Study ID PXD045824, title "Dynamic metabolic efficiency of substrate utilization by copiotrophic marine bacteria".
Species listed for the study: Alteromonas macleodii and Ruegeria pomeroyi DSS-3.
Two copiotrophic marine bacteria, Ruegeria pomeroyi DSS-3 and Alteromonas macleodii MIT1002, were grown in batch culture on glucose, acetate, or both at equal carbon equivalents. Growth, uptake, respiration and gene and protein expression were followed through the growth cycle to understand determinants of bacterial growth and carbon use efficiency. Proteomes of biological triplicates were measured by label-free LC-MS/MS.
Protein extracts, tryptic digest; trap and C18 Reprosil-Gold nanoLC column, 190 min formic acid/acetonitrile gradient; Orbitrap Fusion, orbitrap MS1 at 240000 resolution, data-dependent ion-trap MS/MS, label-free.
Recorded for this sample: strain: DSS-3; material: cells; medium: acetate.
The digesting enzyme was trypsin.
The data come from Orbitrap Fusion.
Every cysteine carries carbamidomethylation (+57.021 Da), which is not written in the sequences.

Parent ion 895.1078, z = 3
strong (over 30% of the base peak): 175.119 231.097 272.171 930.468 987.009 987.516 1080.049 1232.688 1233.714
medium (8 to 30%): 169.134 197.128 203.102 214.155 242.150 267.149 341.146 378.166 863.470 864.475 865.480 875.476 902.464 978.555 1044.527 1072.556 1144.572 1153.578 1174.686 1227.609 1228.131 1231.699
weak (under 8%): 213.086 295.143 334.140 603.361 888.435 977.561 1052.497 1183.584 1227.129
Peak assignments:
- y1, 175.119
- y5, 603.361
- y8, 875.476
- y11, 1144.572
- y17++, 930.468
- y18++, 987.009
- y19++, 1044.527
- y20++, 1080.049
- y21++, 1153.578
- y22++, 1227.129
- b2, 231.097
- b3, 378.166
- b2-H2O, 213.086
- a2, 203.102
- int PV-CO, 169.134
- int PV, 197.128
- int FF-CO, 267.149
- int FF, 295.143
- int FAD, 334.140
- y18++ iso1, 987.516
Matches:
1. TEFFADIAPVRYEGPDSANPLAFR - probable
Share of listed intensity explained: 53%
Backbone bonds with an ion: 10 of 23
Protein: Xylose isomerase (xylA, Q5LV46)
Position in protein: 2-25
Measured neutral mass: 2682.302 Da
Residues the ladder does not order: T1-E2, A8-E13, G14-D16, S17-N19, P20-F23